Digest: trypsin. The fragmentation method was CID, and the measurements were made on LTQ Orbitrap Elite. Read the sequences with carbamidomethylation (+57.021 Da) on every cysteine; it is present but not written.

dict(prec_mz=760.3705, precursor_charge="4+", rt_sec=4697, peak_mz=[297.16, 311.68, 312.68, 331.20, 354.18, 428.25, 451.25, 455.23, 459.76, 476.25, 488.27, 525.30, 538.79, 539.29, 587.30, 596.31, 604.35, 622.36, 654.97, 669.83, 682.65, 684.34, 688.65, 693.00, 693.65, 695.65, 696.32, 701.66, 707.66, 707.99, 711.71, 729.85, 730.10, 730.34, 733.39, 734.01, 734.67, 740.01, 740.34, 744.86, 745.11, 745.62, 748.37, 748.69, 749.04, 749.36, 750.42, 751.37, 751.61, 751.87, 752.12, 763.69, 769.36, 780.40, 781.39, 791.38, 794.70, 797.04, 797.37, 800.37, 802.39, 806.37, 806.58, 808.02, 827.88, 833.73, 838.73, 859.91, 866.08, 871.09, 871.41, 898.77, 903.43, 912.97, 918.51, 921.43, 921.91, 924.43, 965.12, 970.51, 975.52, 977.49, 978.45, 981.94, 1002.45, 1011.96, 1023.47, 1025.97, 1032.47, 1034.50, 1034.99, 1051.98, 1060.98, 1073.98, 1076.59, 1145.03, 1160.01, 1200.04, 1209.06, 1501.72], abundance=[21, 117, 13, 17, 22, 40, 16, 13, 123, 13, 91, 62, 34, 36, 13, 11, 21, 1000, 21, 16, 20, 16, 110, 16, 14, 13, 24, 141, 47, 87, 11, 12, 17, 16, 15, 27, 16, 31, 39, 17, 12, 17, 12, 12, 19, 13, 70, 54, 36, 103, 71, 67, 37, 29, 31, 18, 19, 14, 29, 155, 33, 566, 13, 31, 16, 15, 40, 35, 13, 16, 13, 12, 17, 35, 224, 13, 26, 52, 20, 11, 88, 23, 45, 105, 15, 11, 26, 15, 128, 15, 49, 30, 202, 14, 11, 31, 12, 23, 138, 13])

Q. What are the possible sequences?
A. MGRFPVREDLSDVTDEDTGPAQPPPPSK
Reliability: secure, 99%

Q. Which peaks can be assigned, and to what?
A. y6+ 622.36, b22+++ 806.37, y9+ 918.51, b19++ 1060.98, b22++ 1209.06, b18++ 1032.47, y9++ 459.76, y6++ 311.68, b18+++ 688.65, b17++ 981.94, b13++ 751.87, y10++ 488.27, y10+ 975.52, b19+++ isotope 707.99, y7+ 750.42, b21+++ 763.69, y5+ 525.30, b16++ 924.43, b19+++ 707.66, b23+++ 838.73, y4+ 428.25, y11++ isotope 539.29, b15++ 859.91, y11++ 538.79, b14++ 802.39, b21++ 1145.03, b20+++ 740.01, b19-H2O++ 1051.98, b18-H2O++ 1023.47, b22-H2O++ 1200.04, internal GPAQ 354.18, y6-H2O+ 604.35, b17+++ 654.97, internal PAQ 297.16, y3+ 331.20, b25+++ 903.43, y9-NH3++ 451.25, b24+++ 871.09, y7-NH3+ 733.39, internal PPPPS 476.25, y12-H2O++ 587.30, y25+++ 898.77, y12++ 596.31

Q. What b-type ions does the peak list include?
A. b13, b14, b15, b16, b17, b18, b19, b20, b21, b22, b23, b24 and b25.

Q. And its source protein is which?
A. Rab-like protein 6 (Rabl6, Q5U3K5), residues 584 to 611.